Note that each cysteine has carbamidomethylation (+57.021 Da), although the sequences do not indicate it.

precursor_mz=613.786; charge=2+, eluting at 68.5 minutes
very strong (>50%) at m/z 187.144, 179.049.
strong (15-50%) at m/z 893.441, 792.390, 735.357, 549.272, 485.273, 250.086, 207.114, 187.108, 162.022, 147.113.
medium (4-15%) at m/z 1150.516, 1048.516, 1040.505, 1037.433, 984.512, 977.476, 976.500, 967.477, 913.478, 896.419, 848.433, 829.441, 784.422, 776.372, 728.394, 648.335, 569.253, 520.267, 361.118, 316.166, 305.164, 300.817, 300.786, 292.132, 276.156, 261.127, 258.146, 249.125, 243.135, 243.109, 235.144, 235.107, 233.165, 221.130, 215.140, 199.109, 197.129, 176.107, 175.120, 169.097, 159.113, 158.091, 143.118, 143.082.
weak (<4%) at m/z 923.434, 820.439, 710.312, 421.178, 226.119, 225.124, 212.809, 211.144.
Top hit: KLMM[Oxidation]SQLEAC (about even) or KLM[Oxidation]MSQLEAC (less likely)
Same sequence; the site is what is uncertain.
Organism: Rattus norvegicus
Interpreted peaks (top candidate):
  179.049 y(1)
  250.086 y(2)
  361.118 y(3)-H2O
  520.267 b(4)
  735.357 b(6)
  820.439 a(7)
  848.433 b(7)
  913.478 b(8)-CH4SO
  977.476 b(8)
  984.512 b(9)-CH4SO
  1048.516 b(9)
Probably mixed in: VSFTGSVPTGM[Oxidation]K, charge 2, m/z 613.81; its peaks: y(1) 147.113, b(2) 187.108, y(5) 549.272, y(6) 648.335, y(8) 792.390, y(9) 893.441, y(10) 1040.505

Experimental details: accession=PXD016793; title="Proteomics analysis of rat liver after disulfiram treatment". The material is from Rattus norvegicus. The sample: strain: Sprague-Dawley; material: liver; treatment: none (standard diet alone); dose: 0 mg/kg body weight; medium: standard diet; time: 12 weeks. Enzyme: trypsin. Mass spectrometer Q Exactive, fragmentation HCD.